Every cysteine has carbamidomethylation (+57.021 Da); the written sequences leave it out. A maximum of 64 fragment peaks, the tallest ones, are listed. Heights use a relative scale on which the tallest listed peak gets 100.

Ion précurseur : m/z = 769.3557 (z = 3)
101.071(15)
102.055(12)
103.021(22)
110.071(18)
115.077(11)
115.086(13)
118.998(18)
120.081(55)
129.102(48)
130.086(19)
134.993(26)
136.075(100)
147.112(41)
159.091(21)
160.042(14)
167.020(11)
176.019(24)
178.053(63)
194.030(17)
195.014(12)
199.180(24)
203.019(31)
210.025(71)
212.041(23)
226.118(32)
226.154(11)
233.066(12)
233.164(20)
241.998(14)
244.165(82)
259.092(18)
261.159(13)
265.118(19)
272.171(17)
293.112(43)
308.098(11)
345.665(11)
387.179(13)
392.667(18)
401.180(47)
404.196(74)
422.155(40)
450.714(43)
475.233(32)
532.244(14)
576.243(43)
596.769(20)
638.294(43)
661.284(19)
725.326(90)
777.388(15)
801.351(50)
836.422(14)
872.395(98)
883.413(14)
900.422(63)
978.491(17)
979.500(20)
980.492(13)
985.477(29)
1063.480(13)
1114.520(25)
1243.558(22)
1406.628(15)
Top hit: M(+15.99)QKGDPQVYEELFSYACPK
Chance of being right: 0.99
PTMs: oxidation on M1
Explained intensity: 70%
Source protein: Eukaryotic translation initiation factor 3 subunit L (Eif3l, Q8QZY1)
Residues: 401-419
Taxon: Mus musculus
Observed mass: 2305.045 Da
Assignments: 147.112 y1, 244.165 y2, 475.233 y4, 638.294 y5, 725.326 y6, 872.395 y7, 985.477 y8, 1114.520 y9, 1243.558 y10, 1406.628 y11, 404.196 b3, 576.243 b5, 801.351 b7, 401.180 b7²⁺, 900.422 b8, 450.714 b8²⁺, 1063.480 b9, 532.244 b9²⁺, 596.769 b10²⁺, 661.284 b11²⁺, 129.102 y1-H2O, 130.086 y1-NH3, 226.154 y2-H2O, 392.667 b7-NH3²⁺, 836.422 b8-CH4SO, 226.118 int PQ, 233.164 int LF-CO, 259.092 int EE, 261.159 int LF, 265.118 int YE-CO, 293.112 int YE, 422.155 int YEE, 101.071 Imm-Q, 102.055 Imm-E, 120.081 Imm-F, 136.075 Imm-Y

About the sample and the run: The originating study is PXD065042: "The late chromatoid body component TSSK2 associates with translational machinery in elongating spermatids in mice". Sample origin: Mus musculus. Recorded for this sample: strain: C57BL/6; material: testis lysate; treatment: anti-TSSK2 immunoprecipitation; extract: co-immunoprecipitation on Protein G beads. enzyme=trypsin. Fragmentation by HCD; spectra measured on Q Exactive HF.